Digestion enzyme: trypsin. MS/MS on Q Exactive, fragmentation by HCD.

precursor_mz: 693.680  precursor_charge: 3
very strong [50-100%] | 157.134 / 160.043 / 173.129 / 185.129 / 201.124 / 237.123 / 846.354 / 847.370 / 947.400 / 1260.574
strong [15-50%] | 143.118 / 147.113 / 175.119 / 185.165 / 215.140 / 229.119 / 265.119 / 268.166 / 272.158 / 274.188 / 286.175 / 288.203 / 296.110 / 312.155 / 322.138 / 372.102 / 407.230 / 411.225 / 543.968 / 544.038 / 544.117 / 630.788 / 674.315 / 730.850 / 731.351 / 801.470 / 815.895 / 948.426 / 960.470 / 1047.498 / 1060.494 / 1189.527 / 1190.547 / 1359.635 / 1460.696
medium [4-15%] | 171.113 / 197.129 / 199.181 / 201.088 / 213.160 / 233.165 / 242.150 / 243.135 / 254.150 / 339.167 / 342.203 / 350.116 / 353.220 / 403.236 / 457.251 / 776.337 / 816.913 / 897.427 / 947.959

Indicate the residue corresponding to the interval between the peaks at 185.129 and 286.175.
The spacing of 101.046 matches threonine (T), whose residue mass is 101.048.

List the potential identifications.
LATYGITVAELTGDHQLC(+45.99)K
Estimated probability: 99%

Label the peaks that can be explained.
y1 = 147.11, y2 = 296.11, y5 = 674.32, y7 = 846.35, y8 = 947.40, y9 = 1060.49, y10 = 1189.53, y11 = 1260.57, y11 2+ = 630.79, y12 = 1359.64, y13 = 1460.70, y13 2+ = 730.85, y15 2+ = 815.90, y16 2+ = 897.43, y17 2+ = 947.96, b2 = 185.13, b3 = 286.18, b3-H2O = 268.17, a2 = 157.13, int. GI-CO = 143.12, int. GI = 171.11, int. TV-CO = 173.13, int. IT-H2O = 197.13, int. AE = 201.09, int. TV = 201.12, int. IT = 215.14, int. TY-CO = 237.12, int. QL = 242.15, int. EL = 243.14, int. GIT-H2O = 254.15, int. TY = 265.12, int. GIT = 272.16, int. TYG = 322.14, y13 2+ isotope = 731.35

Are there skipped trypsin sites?
No missed sites.